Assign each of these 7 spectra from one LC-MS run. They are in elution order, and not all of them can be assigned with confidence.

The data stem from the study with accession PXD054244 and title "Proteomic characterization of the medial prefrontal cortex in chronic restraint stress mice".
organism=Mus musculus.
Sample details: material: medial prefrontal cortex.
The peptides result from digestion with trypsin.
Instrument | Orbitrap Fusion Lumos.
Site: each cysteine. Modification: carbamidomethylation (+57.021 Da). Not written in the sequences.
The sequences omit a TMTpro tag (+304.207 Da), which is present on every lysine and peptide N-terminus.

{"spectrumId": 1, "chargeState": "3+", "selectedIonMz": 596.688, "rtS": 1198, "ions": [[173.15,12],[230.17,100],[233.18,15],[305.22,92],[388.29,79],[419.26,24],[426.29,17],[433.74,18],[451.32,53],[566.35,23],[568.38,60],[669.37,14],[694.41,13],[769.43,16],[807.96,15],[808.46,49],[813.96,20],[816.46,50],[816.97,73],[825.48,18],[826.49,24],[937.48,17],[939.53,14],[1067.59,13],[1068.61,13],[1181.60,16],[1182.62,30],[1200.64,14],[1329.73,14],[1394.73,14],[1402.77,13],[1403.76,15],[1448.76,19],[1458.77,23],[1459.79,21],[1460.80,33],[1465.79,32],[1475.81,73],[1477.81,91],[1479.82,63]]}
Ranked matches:
1. NKENQDK | 0.99
Chemical formula: C58[13C]21H133N15[15N]6O24
Bonds covered: 6 of 6
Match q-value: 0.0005
Protein: Ataxin-10 (Atxn10, P28658)
Fragment matches: 451.32 y1+; 566.35 y2+; 694.41 y3+; 808.46 y4+; 937.48 y5+; 419.26 b1+; 426.29 b2++; 669.37 b6++; 305.22 cleaved tag

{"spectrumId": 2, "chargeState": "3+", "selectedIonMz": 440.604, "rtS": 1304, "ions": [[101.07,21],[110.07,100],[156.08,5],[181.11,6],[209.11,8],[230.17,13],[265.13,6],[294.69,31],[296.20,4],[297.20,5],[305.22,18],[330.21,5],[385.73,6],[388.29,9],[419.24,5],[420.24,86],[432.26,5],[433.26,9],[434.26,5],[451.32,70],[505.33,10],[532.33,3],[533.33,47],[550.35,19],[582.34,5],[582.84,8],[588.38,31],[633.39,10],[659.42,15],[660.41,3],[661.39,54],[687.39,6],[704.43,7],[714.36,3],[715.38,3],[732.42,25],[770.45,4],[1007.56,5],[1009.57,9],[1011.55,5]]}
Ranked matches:
1. DIAGAHK | 0.55
2. DIAAGHK | 0.20
These differ by one swap of neighbours.
Fragment matches under the best match: 451.32 y1+; 588.38 y2+; 294.69 y2++; 659.42 y3+; 330.21 y3++; 420.24 b1+; 533.33 b2+; 661.39 b4+; 732.42 b5+; 770.45 y5-NH3+; 385.73 y5-NH3++; 505.33 a2+; 633.39 a4+; 704.43 a5+; 660.41 p++; 181.11 int AH-CO; 209.11 int AH; 110.07 imm(H); 305.22 cleaved tag

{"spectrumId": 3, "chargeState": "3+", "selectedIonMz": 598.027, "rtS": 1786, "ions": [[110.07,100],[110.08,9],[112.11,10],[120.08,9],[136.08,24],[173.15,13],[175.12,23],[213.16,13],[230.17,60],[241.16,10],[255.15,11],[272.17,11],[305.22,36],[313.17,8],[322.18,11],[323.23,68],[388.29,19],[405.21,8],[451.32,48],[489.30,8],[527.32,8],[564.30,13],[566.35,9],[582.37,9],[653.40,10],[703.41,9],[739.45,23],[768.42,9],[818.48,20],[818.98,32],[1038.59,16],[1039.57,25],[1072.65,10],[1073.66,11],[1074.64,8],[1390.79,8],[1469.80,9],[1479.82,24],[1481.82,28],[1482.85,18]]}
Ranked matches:
1. GSDGKPGLSLPR | 0.90
Chemical formula: C66[13C]14H136N18[15N]4O23
Bonds covered: 4 of 11
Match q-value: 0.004
Protein: Cortactin-binding protein 2 (Cttnbp2, B9EJA2)
Fragment matches: 175.12 y1+; 272.17 y2+; 739.45 y7+; 564.30 b3+; 527.32 b5++; 255.15 y2-NH3+; 1390.79 b9-NH3+; 305.22 cleaved tag

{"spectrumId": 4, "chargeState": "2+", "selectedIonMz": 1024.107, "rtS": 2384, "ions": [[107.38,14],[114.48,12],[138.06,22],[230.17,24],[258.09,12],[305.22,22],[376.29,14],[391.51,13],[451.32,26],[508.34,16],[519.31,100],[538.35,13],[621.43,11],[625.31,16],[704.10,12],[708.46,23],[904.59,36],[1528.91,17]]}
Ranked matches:
1. VDPPTTVEPVSLGK | 0.90
Chemical formula: C80[13C]14H157N17[15N]4O28
Bonds covered: 6 of 13
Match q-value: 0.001
Protein: G protein-regulated inducer of neurite outgrowth 1 (Gprin1, Q3UNH4)
Fragment matches: 451.32 y1+; 508.34 y2+; 621.43 y3+; 708.46 y4+; 904.59 y6+; 1528.91 y12+; 519.31 b2+; 376.29 a1+; 305.22 cleaved tag

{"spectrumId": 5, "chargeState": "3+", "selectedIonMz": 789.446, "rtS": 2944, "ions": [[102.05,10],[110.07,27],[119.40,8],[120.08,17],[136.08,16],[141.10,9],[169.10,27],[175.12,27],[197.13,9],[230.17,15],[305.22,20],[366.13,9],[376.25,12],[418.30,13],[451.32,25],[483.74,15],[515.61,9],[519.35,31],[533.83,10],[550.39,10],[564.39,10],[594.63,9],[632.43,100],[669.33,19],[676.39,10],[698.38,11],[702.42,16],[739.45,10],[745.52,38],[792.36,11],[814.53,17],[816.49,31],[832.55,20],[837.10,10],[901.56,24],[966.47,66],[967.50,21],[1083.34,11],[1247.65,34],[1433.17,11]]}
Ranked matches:
1. TLLISSLSPALPAEHLEDR | 0.90
Chemical formula: C99[13C]7H177N25[15N]2O33
Bonds covered: 8 of 18
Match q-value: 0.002
Protein: Putative RNA-binding protein 15B (Rbm15b, Q6PHZ5)
Fragment matches: 175.12 y1+; 669.33 y5+; 966.47 y8+; 483.74 y8++; 1247.65 y11+; 519.35 b2+; 632.43 b3+; 745.52 b4+; 832.55 b5+; 814.53 b5-H2O+; 141.10 int PA-CO; 169.10 int PA; 102.05 imm(E); 110.07 imm(H); 305.22 cleaved tag

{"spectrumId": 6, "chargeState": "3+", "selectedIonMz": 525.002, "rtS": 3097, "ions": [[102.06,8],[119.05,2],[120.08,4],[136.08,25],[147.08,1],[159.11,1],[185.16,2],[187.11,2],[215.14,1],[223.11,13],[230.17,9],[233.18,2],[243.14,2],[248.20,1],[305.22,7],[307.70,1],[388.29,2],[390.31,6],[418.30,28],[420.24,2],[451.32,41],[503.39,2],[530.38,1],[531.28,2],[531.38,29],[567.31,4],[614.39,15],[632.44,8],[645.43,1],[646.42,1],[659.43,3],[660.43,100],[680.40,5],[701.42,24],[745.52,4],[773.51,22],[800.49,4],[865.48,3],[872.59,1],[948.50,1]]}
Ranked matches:
1. LLEIVSYK | 0.99
Chemical formula: C62[13C]14H127N11[15N]4O19
Bonds covered: 7 of 7
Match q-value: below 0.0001
Protein: Ubiquitin carboxyl-terminal hydrolase 7 (Usp7, Q6A4J8)
Fragment matches: 451.32 y1+; 614.39 y2+; 307.70 y2++; 701.42 y3+; 800.49 y4+; 418.30 b1+; 531.38 b2+; 660.43 b3+; 773.51 b4+; 872.59 b5+; 390.31 a1+; 503.39 a2+; 632.44 a3+; 745.52 a4+; 159.11 int VS-CO; 187.11 int VS; 102.06 imm(E); 136.08 imm(Y); 305.22 cleaved tag

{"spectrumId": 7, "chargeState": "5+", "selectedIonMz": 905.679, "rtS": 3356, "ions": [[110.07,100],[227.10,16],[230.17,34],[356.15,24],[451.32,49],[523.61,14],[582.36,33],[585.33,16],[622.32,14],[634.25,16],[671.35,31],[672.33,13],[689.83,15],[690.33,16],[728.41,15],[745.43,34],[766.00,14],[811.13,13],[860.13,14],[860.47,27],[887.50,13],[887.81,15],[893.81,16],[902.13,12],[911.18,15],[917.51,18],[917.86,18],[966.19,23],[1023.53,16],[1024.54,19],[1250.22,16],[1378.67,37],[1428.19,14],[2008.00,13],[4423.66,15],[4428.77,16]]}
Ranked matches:
1. MADKDGDLIATKEEFTAFLHPEEYDYMK | 0.90
Chemical formula: C180[13C]28H319N37[15N]8O61S2
Bonds covered: 10 of 27
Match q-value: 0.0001
Protein: Calumenin (Calu, O35887)
Fragment matches: 451.32 y1+; 582.36 y2+; 745.43 y3+; 860.47 y4+; 1023.53 y5+; 1378.67 y8+; 689.83 y8++; 622.32 b3+; 585.33 b5++; 671.35 b7++; 966.19 b18+++; 728.41 y3-NH3+; 227.10 int PE; 356.15 int PEE; 110.07 imm(H); 690.33 y8++ 13C; 1024.54 y5+ 13C